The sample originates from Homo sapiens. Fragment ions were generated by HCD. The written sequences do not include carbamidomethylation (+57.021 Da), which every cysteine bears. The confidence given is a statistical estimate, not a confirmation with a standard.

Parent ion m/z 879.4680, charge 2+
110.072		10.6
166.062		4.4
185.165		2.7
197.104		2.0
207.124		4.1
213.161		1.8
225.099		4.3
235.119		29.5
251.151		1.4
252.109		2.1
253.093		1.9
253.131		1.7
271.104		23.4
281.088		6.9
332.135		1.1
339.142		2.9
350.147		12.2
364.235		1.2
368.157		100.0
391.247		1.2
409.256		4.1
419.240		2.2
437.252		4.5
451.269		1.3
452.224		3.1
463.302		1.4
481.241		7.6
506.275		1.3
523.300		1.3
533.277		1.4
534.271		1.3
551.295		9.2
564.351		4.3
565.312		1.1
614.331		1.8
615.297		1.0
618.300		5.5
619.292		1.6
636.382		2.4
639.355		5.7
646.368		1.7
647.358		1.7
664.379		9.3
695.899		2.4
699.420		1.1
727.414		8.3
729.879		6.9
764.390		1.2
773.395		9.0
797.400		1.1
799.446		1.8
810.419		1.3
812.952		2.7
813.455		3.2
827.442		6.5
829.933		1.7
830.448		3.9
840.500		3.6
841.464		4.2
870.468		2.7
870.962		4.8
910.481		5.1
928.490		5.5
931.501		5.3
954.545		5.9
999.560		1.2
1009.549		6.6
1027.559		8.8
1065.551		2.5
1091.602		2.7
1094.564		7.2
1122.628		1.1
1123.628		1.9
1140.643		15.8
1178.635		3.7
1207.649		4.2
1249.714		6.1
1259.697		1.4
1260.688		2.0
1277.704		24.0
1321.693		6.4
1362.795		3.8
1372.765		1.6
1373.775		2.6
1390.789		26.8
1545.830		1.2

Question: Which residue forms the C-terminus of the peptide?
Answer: The residue is aspartate (D).

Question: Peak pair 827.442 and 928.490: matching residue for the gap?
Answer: Observed 101.048, residue mass 101.048, matched to threonine (T).

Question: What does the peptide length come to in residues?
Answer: It contains 15 residues.

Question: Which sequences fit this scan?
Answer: VLSHNLYTVLHIPHD
Reliability: 0.99
Other possibilities: none

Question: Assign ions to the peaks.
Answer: {"110.072": "imm H", "185.165": "a(2)", "197.104": "internal SH-CO", "207.124": "internal PH-CO", "213.161": "b(2)", "225.099": "internal SH", "235.119": "internal PH", "251.151": "internal LH", "252.109": "internal HN", "253.093": "y(2)-H2O", "271.104": "y(2)", "339.142": "internal SHN", "350.147": "y(3)-H2O", "364.235": "internal LHI", "368.157": "y(3)", "409.256": "a(4)", "419.240": "b(4)-H2O", "437.252": "b(4)", "451.269": "internal TVLH", "452.224": "internal LSHN", "463.302": "internal VLHI", "481.241": "y(4)", "523.300": "a(5)", "534.271": "b(5)-NH3", "551.295": "b(5)", "618.300": "y(5)", "636.382": "a(6)", "639.355": "b(11)^2", "646.368": "b(6)-H2O", "647.358": "b(6)-NH3", "664.379": "b(6)", "695.899": "b(12)^2", "729.879": "y(12)^2", "764.390": "y(13)-H2O^2", "773.395": "y(13)^2", "799.446": "a(7)", "810.419": "b(7)-NH3", "812.952": "b(14)^2", "813.455": "b(14)^2+i", "827.442": "b(7)", "829.933": "y(14)^2", "830.448": "y(7)", "870.468": "prec-H2O^2", "870.962": "prec-NH3^2", "910.481": "b(8)-H2O", "928.490": "b(8)", "931.501": "y(8)", "999.560": "a(9)", "1009.549": "b(9)-H2O", "1027.559": "b(9)", "1094.564": "y(9)", "1122.628": "b(10)-H2O", "1140.643": "b(10)", "1207.649": "y(10)", "1249.714": "a(11)", "1259.697": "b(11)-H2O", "1277.704": "b(11)", "1321.693": "y(11)", "1362.795": "a(12)", "1372.765": "b(12)-H2O", "1373.775": "b(12)-H2O+i", "1390.789": "b(12)"}

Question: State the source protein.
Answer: Differentially expressed in FDCP 6 homolog (DEF6, Q9H4E7), residues 33 to 47.

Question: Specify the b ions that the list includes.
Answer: b2, b4, b5, b6, b7, b8, b9, b10, b11, b12 and b14.

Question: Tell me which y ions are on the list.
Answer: y2, y3, y4, y5, y7, y8, y9, y10, y11, y12, y13 and y14.

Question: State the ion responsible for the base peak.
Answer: At m/z 368.157: y(3), corresponding to the last 3 residues (PHD), charge 1+.